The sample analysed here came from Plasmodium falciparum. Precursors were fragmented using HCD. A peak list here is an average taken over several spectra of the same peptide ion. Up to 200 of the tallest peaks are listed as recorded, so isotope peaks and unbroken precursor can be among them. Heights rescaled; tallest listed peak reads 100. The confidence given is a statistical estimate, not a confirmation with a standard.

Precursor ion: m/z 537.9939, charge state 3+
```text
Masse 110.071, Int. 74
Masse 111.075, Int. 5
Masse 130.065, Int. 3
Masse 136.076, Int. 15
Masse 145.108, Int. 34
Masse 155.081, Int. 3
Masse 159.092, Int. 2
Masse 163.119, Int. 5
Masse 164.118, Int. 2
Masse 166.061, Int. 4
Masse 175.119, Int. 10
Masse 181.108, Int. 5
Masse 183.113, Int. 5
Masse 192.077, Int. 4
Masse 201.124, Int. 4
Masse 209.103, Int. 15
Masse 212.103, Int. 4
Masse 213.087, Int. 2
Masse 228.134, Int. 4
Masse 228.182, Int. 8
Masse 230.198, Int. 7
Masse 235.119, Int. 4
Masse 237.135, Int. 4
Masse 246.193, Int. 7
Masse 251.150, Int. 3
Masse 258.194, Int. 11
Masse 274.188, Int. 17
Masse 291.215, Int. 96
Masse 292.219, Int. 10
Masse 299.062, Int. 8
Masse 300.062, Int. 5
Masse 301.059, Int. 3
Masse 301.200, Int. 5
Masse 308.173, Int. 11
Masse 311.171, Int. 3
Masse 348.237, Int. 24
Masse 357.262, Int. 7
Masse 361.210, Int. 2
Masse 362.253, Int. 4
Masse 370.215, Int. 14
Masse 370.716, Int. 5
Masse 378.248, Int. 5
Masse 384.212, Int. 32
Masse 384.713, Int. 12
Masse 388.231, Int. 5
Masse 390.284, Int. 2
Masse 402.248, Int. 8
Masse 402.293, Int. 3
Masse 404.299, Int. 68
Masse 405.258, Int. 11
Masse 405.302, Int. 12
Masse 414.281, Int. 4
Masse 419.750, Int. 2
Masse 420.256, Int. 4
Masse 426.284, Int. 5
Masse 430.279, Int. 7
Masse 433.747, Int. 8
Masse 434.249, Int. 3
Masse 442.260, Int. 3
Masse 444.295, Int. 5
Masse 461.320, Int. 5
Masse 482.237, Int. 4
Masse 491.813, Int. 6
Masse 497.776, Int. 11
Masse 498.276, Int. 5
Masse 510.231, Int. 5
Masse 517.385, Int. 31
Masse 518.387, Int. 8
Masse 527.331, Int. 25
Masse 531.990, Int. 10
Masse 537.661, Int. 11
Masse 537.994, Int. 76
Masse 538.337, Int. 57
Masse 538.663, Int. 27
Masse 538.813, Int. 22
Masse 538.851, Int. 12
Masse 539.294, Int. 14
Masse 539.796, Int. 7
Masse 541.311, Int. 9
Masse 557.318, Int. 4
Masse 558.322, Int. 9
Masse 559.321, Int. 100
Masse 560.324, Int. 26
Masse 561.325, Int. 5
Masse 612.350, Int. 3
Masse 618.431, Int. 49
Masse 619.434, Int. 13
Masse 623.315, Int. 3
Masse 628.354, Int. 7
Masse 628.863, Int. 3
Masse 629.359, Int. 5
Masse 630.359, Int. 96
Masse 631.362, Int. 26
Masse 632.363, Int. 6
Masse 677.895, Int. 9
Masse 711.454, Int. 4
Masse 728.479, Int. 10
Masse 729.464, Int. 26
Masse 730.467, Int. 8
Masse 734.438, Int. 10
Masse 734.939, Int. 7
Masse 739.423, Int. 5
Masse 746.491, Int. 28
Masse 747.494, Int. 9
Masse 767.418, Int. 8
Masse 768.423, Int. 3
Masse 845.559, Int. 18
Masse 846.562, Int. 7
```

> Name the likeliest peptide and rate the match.
(itraq4)-IVSDAHVQTLLK(itraq4)
Confidence in the match: near certain, 99%
Could also be: none in contention

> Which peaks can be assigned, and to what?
{"110.071": "imm(H)", "111.075": "imm(H) isotope", "145.108": "intact tag", "181.108": "internal AH-CO", "209.103": "internal AH", "228.134": "internal VQ", "230.198": "a1+", "237.135": "internal HV", "258.194": "b1+", "274.188": "y1-NH3+", "291.215": "y1+", "292.219": "y1+ isotope", "308.173": "internal AHV", "357.262": "b2+", "384.212": "b6++", "384.713": "b6++ isotope", "404.299": "y2+", "405.302": "y2+ isotope", "414.281": "y6-H2O++", "426.284": "b3-H2O+", "433.747": "b7++", "434.249": "b7++ isotope", "442.260": "internal VQTL", "444.295": "b3+", "491.813": "y7++", "497.776": "b8++", "498.276": "b8++ isotope", "517.385": "y3+", "518.387": "y3+ isotope", "527.331": "y8++", "531.990": "precursor-H2O+++", "537.994": "precursor+++", "538.337": "precursor+++ isotope", "538.663": "precursor+++ 2nd isotope", "541.311": "b4-H2O+", "559.321": "b4+", "560.324": "b4+ isotope", "561.325": "b4+ 2nd isotope", "612.350": "b5-H2O+", "618.431": "y4+", "619.434": "y4+ isotope", "630.359": "b5+", "631.362": "b5+ isotope", "632.363": "b5+ 2nd isotope", "677.895": "y11++", "728.479": "y5-H2O+", "729.464": "y5-NH3+", "730.467": "y5-NH3+ isotope", "739.423": "a6+", "746.491": "y5+", "747.494": "y5+ isotope", "767.418": "b6+", "768.423": "b6+ isotope", "845.559": "y6+", "846.562": "y6+ isotope"}